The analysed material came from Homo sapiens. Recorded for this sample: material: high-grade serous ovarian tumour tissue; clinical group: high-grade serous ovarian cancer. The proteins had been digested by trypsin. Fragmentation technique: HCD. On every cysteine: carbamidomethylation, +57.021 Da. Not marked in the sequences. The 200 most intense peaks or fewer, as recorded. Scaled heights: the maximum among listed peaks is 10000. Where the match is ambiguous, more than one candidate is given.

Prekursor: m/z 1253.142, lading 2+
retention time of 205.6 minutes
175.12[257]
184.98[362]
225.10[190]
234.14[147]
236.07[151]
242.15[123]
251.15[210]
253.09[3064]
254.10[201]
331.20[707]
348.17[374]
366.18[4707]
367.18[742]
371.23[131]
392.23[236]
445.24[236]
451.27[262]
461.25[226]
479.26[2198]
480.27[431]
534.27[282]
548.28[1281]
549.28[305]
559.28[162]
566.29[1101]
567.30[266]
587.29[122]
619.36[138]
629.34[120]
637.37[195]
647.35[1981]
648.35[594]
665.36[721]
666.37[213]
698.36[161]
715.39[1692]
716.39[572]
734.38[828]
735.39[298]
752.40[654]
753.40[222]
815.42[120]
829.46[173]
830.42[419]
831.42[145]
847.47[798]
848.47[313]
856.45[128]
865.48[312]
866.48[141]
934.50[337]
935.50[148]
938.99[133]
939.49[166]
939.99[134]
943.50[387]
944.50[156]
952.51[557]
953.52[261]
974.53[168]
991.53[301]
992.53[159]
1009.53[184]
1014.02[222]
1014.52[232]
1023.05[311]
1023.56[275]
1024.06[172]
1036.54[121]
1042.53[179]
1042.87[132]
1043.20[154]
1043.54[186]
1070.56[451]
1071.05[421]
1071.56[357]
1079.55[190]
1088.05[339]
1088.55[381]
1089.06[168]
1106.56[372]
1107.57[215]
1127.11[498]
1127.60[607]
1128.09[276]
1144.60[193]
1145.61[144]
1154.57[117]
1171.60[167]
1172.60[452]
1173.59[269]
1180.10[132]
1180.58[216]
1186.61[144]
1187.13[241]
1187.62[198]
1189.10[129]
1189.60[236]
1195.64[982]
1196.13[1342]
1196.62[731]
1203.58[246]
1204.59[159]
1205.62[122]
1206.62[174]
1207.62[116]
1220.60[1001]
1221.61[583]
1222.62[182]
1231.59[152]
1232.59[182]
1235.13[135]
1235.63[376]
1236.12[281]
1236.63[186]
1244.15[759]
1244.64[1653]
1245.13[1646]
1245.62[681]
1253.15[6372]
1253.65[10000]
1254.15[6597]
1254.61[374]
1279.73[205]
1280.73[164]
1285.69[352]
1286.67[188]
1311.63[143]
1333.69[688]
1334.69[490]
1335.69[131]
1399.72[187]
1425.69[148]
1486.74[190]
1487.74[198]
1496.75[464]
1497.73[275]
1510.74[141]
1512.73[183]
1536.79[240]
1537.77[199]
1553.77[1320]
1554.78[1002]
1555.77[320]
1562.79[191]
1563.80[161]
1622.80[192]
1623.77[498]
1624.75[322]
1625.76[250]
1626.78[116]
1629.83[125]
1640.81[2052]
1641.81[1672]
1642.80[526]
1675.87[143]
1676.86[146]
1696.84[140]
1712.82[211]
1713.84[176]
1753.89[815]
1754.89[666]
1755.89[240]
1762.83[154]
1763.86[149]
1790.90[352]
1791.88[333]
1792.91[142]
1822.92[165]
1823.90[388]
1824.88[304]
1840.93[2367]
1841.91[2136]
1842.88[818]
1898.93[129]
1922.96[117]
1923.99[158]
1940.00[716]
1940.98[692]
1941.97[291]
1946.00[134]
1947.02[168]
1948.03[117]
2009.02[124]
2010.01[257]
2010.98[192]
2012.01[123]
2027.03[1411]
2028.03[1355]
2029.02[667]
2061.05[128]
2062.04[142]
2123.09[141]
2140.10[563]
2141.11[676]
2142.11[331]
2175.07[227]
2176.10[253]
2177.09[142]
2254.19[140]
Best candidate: DHLLSVSLSGYINYLDRNNPSK
Est. probability: 99%
Mods: none
Calculated monoisotopic mass: 2504.2660 Da
Matched intensity: 82%
Bonds covered: 21 of 21
Species: Homo sapiens
Observed mass: 2504.269 Da
Order not shown by the fragments: none
Explained peaks: 234.14 is y2 | 331.20 is y3 | 445.24 is y4 | 559.28 is y5 | 715.39 is y6 | 830.42 is y7 | 943.50 is y8 | 1106.56 is y9 | 1220.60 is y10 | 1333.69 is y11 | 1496.75 is y12 | 1553.77 is y13 | 1640.81 is y14 | 1753.89 is y15 | 1840.93 is y16 | 1940.00 is y17 | 2027.03 is y18 | 1014.02 is y18^2+ | 2140.10 is y19 | 1070.56 is y19^2+ | 1127.11 is y20^2+ | 1195.64 is y21^2+ | 253.09 is b2 | 366.18 is b3 | 479.26 is b4 | 566.29 is b5 | 665.36 is b6 | 752.40 is b7 | 865.48 is b8 | 952.51 is b9 | 1009.53 is b10 | 1172.60 is b11 | 1285.69 is b12 | 1399.72 is b13 | 1562.79 is b14 | 1675.87 is b15 | 1790.90 is b16 | 2061.05 is b18 | 2175.07 is b19 | 1088.05 is b19^2+ | 1180.10 is b21^2+ | 698.36 is y6-17 | 1203.58 is y10-17 | 1622.80 is y14-18 | 1623.77 is y14-17 | 1822.92 is y16-18 | 1823.90 is y16-17 | 1922.96 is y17-17 | 2009.02 is y18-18 | 2010.01 is y18-17 | 2123.09 is y19-17 | 1186.61 is y21-18^2+ | 348.17 is b3-18 | 461.25 is b4-18 | 548.28 is b5-18 | 647.35 is b6-18 | 734.38 is b7-18 | 847.47 is b8-18 | 934.50 is b9-18 | 991.53 is b10-18 | 225.10 is a2 | 451.27 is a4 | 1144.60 is a11 | 1244.15 is parent-18^2+ | 1244.64 is parent-17^2+ | 1253.15 is parent^2+ | 251.15 is int(HL) | 254.10 is b2 isotope | 367.18 is b3 isotope | 480.27 is b4 isotope | 549.28 is b5-18 isotope | 567.30 is b5 isotope | 648.35 is b6-18 isotope | 666.37 is b6 isotope | 716.39 is y6 isotope | 735.39 is b7-18 isotope | 753.40 is b7 isotope | 831.42 is y7 isotope | 848.47 is b8-18 isotope | 866.48 is b8 isotope | 935.50 is b9-18 isotope | 944.50 is y8 isotope | 953.52 is b9 isotope | 992.53 is b10-18 isotope | 1014.52 is y18^2+ isotope | 1071.05 is y19^2+ isotope | 1071.56 is y19^2+ 2nd isotope | 1088.55 is b19^2+ isotope | 1107.57 is y9 isotope | 1127.60 is y20^2+ isotope | 1128.09 is y20^2+ 2nd isotope | 1145.61 is a11 isotope | 1173.59 is b11 isotope | 1196.13 is y21^2+ isotope | 1196.62 is y21^2+ 2nd isotope | 1204.59 is y10-17 isotope | 1221.61 is y10 isotope | 1222.62 is y10 2nd isotope | 1245.13 is parent-17^2+ isotope | 1253.65 is parent^2+ isotope | 1254.15 is parent^2+ 2nd isotope | 1334.69 is y11 isotope | 1335.69 is y11 2nd isotope | 1554.78 is y13 isotope | 1563.80 is b14 isotope | 1641.81 is y14 isotope | 1642.80 is y14 2nd isotope | 1676.86 is b15 isotope | 1754.89 is y15 isotope | 1755.89 is y15 2nd isotope | 2028.03 is y18 isotope | 2029.02 is y18 2nd isotope | 2062.04 is b18 isotope | 2141.11 is y19 isotope | 2142.11 is y19 2nd isotope